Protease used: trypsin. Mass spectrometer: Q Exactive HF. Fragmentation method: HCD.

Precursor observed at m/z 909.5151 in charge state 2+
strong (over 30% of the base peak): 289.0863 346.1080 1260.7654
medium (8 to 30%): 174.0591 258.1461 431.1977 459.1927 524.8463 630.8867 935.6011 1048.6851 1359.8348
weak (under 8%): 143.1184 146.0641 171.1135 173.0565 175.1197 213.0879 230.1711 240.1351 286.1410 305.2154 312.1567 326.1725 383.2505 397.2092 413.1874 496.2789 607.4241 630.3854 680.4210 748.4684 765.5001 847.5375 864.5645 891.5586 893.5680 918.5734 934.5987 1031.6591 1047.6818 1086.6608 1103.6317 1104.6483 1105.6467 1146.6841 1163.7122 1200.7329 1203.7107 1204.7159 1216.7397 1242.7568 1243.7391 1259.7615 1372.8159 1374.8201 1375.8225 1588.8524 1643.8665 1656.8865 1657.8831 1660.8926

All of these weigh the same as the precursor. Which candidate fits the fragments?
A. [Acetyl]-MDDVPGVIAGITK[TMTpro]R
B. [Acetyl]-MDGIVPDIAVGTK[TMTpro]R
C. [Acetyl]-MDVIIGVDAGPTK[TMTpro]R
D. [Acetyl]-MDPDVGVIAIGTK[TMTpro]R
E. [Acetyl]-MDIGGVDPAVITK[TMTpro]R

The answer is B.

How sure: 0.99
What each peak is: 175.1197 y1, 607.4241 y2, 765.5001 y4, 864.5645 y5, 935.6011 y6, 1048.6851 y7, 524.8463 y7^2, 1163.7122 y8, 1260.7654 y9, 630.8867 y9^2, 1359.8348 y10, 680.4210 y10^2, 174.0591 b1, 289.0863 b2, 346.1080 b3, 459.1927 b4, 748.4684 y4-NH3, 847.5375 y5-NH3, 918.5734 y6-NH3, 1031.6591 y7-NH3, 1146.6841 y8-NH3, 1242.7568 y9-H2O, 1243.7391 y9-NH3, 146.0641 a1, 431.1977 a4, 143.1184 GI-CO internal, 171.1135 GI internal, 173.0565 DG internal, 213.0879 PD internal, 240.1351 VGT-H2O internal, 258.1461 VGT internal, 286.1410 DGI internal, 312.1567 VPD internal, 326.1725 PDI internal, 397.2092 PDIA internal, 496.2789 PDIAV internal, 305.2154 cleaved tag